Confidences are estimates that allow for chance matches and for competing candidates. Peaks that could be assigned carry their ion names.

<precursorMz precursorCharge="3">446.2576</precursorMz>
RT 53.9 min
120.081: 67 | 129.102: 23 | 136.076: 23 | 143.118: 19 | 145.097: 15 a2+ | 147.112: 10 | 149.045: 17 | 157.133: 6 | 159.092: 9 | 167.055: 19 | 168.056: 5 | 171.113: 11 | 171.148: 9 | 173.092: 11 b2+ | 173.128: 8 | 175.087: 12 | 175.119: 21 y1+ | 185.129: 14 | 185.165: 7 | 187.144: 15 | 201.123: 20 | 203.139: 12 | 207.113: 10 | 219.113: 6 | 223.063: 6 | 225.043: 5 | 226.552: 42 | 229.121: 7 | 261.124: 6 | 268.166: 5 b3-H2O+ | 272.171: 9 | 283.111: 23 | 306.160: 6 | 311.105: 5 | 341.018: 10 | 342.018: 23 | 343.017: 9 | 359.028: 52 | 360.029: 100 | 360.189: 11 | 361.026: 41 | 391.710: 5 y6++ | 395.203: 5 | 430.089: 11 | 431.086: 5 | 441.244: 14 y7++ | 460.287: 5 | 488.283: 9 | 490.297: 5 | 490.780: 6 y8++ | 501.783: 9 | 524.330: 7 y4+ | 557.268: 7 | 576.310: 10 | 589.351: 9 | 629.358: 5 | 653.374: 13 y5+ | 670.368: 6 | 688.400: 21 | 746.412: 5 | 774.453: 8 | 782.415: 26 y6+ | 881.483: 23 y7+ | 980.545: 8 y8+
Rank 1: ATIAVVEEHVLR
Confidence in the match: 0.99
Modifications: none
Molecular formula: C59H101N17O18
Mass error: -0.1 ppm
Share of listed intensity explained: 16%
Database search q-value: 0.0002
From protein: Tyrosine--tRNA ligase (tyrS, A0ABX5QT31)
Taxon: Fervidobacterium changbaicum
Measured neutral mass: 1335.751 Da
Order taken from the database: A1-T2, I3-A4, H9-L11

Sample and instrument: In terms of species, the sample is from Fervidobacterium changbaicum. Recorded for this sample: strain: CBS-1; genome: CP026721. Proteins were digested with trypsin. Instrument: Orbitrap Exploris 480.